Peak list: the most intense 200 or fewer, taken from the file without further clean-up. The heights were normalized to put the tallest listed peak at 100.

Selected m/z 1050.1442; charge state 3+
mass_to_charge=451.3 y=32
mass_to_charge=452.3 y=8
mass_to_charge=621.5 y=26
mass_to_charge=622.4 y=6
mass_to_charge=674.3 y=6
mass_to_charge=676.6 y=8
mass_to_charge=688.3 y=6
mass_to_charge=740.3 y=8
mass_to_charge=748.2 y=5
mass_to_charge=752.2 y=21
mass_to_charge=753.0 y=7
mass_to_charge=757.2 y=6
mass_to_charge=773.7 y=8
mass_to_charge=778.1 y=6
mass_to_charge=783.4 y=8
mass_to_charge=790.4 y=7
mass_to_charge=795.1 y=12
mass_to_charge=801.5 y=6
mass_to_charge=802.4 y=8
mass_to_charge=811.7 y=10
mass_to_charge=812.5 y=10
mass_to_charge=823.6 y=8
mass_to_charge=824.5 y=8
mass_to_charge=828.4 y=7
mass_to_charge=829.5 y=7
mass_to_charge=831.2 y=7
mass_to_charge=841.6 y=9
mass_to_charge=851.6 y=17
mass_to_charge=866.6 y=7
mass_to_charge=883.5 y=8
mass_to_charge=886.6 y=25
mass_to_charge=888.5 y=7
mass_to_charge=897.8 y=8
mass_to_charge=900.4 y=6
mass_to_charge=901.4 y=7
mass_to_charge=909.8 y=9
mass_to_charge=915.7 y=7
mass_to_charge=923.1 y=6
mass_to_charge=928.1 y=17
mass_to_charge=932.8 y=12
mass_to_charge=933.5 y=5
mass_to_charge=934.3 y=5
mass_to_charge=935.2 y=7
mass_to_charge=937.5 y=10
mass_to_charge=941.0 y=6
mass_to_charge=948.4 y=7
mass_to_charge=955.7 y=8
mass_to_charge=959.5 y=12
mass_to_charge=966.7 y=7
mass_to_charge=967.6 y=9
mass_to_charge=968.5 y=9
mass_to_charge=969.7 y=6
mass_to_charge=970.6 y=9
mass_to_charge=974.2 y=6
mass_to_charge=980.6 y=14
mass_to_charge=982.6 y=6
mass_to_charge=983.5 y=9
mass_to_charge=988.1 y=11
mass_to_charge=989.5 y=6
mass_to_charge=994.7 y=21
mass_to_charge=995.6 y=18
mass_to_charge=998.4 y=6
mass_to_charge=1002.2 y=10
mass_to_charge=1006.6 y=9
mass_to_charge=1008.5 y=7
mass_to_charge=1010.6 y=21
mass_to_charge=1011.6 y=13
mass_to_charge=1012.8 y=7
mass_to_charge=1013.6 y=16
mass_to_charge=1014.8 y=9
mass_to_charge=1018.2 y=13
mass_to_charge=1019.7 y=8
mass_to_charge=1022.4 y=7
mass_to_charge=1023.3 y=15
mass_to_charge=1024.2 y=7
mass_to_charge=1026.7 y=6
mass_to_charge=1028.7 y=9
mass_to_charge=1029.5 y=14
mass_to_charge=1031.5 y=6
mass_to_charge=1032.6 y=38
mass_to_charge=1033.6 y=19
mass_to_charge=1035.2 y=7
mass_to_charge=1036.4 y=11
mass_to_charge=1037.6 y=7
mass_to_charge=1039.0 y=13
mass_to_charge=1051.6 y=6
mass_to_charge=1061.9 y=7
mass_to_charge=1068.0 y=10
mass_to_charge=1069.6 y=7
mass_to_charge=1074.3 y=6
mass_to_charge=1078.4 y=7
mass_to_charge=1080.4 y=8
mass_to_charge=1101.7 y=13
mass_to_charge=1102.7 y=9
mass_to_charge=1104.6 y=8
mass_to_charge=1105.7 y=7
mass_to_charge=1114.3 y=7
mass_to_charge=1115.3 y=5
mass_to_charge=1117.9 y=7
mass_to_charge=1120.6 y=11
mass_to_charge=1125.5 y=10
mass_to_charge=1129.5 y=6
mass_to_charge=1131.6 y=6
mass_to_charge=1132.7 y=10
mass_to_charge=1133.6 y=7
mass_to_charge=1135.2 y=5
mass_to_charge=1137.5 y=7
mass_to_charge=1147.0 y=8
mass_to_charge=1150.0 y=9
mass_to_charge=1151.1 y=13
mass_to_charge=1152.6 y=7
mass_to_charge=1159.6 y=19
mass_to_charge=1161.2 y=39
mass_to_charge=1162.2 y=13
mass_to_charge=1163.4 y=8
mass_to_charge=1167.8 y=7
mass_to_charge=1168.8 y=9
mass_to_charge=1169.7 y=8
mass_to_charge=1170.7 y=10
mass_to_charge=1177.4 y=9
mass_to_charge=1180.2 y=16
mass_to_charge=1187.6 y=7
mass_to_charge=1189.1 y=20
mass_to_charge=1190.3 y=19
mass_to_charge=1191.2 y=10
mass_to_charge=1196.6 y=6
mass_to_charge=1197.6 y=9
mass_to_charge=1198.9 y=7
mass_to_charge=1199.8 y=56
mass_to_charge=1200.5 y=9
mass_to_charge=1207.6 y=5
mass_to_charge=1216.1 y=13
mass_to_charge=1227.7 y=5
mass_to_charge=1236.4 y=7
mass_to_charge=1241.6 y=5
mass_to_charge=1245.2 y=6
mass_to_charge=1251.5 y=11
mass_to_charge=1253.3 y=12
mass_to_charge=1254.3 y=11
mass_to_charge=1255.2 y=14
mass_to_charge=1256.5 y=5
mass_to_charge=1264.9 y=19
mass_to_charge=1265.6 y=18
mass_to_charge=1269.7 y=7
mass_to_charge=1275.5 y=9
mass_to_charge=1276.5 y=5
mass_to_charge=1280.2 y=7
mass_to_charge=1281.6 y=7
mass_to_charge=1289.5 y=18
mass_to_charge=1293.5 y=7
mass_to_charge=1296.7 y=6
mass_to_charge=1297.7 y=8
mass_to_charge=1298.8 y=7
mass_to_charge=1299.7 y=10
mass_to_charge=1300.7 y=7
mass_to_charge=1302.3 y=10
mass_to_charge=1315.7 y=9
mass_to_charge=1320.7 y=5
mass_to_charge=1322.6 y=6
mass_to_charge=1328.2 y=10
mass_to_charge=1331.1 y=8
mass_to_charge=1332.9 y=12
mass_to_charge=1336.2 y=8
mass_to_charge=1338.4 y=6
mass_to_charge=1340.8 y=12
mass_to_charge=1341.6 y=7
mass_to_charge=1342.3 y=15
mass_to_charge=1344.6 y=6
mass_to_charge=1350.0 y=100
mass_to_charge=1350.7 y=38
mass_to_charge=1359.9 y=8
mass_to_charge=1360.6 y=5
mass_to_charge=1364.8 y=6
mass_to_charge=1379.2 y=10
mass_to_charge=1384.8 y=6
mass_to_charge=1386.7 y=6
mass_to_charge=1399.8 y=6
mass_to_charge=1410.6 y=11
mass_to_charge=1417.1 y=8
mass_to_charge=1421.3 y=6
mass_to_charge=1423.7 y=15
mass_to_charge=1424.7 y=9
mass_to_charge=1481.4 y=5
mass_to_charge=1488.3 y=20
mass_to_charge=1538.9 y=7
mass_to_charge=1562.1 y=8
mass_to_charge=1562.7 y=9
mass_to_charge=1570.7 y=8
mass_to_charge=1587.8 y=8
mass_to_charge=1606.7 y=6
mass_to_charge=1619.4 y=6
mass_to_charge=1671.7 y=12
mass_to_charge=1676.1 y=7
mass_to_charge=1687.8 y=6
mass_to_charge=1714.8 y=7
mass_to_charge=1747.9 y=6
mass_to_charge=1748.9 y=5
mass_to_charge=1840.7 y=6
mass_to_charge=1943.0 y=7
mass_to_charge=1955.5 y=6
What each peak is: 451.3 is y3 +FER; 621.5 is y5 +GI; 823.6 is y7 +AM; 937.5 is y8 +N; 994.7 is y9 +G; 1125.5 is y10 +M; 1587.8 is y14; 1161.2 is y20²⁺; 1196.6 is y21²⁺ +A; 1253.3 is y22²⁺ +L; 1359.9 is y25²⁺ +AAA; 828.4 is b9; 1028.7 is b11 +SI; 1320.7 is b13 +YE; 1747.9 is b17; 1264.9 is b24²⁺; 1350.0 is b26²⁺ +GI; 1350.7 is y25-H2O²⁺; 1010.6 is b11-H2O; 1340.8 is b26-H2O²⁺; 452.3 is y3 M+1; 622.4 is y5 M+1; 1011.6 is b11-H2O M+1; 1748.9 is b17 M+1
Matches:
1. NAMNAAALASIYEQIGEM(+15.99)EMGNAMGIFER (prob. 90%)
2. NAMNAAALASIYEQIGEMEM(+15.99)GNAMGIFER (prob. 5%)
These differ only in where the modification sits.
Mods: oxidation on M18
Elemental formula: C132H210N36O45S4
Calculated mass: 3147.4134 Da
Precursor mass error: -0.8 ppm
Share of listed intensity explained: 21%
Bonds covered: 14 of 28
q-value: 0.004

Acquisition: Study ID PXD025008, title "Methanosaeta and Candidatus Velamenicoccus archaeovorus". Sample details: run type: fraction series; organism: Methanosaeta and Candidatus Velamenicoccus archaeovorus (enrichment culture); material: cells; medium: methanogenic medium with limonene as carbon source; fraction: gel slice 01. Enzyme used for proteolysis: trypsin. MS instrument: LTQ Orbitrap Velos | fragmentation: CID. Fragment masses are of low resolution, good to about 0.5 m/z.